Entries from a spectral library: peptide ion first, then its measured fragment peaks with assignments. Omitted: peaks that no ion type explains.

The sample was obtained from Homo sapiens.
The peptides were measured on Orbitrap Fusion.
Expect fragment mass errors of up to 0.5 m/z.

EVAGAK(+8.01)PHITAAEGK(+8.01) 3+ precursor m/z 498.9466
137.12; 100 = y1-H2O
155.05; 17 = y1
194.16; 10 = y2-H2O
201.14; 70 = a2
211.08; 9 = b2-H2O
212.13; 33 = y2
229.08; 9 = b2
282.12; 9 = b3-H2O
323.16; 9 = y3-H2O
339.12; 7 = b4-H2O
341.17; 7 = y3
412.22; 11 = y4
417.79; 7 = y8^2+
428.30; 6 = b5
466.40; 15 = y9^2+
483.30; 11 = y5
534.43; 8 = y10^2+
584.31; 28 = y6
585.26; 7 = y6 isotope
598.58; 15 = y12^2+
634.03; 21 = y13^2+
683.44; 5 = y14^2+
697.33; 12 = y7
698.30; 5 = y7 isotope
780.38; 12 = b8-H2O
834.40; 7 = y8
835.40; 5 = y8 isotope
913.49; 5 = y9-H2O
931.50; 40 = y9
932.43; 24 = y9 isotope
ID confidence: 0.99

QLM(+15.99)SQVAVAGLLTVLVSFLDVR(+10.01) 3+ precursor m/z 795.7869
185.14; 100 = y1
242.18; 56 = b2
284.17; 94 = y2
371.23; 38 = b3-H2O
659.36; 33 = y5
746.45; 55 = y6
747.39; 33 = y6 isotope
845.44; 71 = y7
846.36; 32 = y7 isotope
873.49; 40 = b8
944.45; 42 = b9
958.56; 74 = y8
959.51; 49 = y8 isotope
1001.48; 41 = b10
1051.58; 49 = b20^2+
1057.64; 34 = y9
1158.66; 43 = y10
ID confidence: 0.99

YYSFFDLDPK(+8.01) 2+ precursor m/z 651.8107
120.15; 17 = Imm-F
155.17; 11 = y1
234.21; 14 = y2-H2O
235.13; 15 = y2-NH3
252.20; 100 = y2
299.17; 83 = a2
327.15; 13 = b2
367.26; 7 = y3
396.18; 7 = b3-H2O
414.20; 6 = b3
480.31; 10 = y4
595.35; 6 = y5
725.36; 7 = y6-NH3
726.36; 3 = y6-NH3 isotope
742.41; 12 = y6
743.35; 4 = y6 isotope
889.47; 7 = y7
890.48; 4 = y7 isotope
976.51; 31 = y8
977.52; 16 = y8 isotope
1139.52; 5 = y9
1140.50; 4 = y9 isotope
ID confidence: 0.99